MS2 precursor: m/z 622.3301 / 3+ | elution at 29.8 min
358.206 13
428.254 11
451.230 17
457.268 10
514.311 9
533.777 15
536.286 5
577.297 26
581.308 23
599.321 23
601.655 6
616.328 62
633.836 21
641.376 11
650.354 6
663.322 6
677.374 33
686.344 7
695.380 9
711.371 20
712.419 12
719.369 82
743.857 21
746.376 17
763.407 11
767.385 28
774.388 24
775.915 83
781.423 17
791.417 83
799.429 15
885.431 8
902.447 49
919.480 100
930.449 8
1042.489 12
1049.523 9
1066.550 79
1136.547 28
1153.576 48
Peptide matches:
  EK(+57.02)IGNLSFQNYRPNK (low)
  (+57.02)-EKIGNLSFQNYRPNK (very low)
  E(+57.02)KIGNLSFQNYRPNK (very low)
Ion assignments, assuming the first:
919.48,y7
791.42,y6
775.92,y13^2+
719.37,y12^2+
1066.55,y8
616.33,p-H2O^3+
902.45,y7-NH3
1153.58,y9
677.37,y5
767.39,y13-NH3^2+
1136.55,y9-NH3
577.30,y9^2+
774.39,y6-NH3
599.32,b5
581.31,b5-H2O
633.84,y10^2+
781.42,b7-H2O
533.78,y8^2+
799.43,b7
358.21,y3
428.25,b3
514.31,y4
1049.52,y8-NH3
695.38,b6-NH3

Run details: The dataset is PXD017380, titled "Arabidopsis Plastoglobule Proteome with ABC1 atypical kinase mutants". The material is from Arabidopsis thaliana. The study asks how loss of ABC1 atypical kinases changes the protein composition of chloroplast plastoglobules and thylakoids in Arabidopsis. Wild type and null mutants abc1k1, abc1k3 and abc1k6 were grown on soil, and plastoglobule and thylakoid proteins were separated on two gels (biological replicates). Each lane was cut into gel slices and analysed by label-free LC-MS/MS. The proteins had been digested by trypsin. Source instrument: Q Exactive.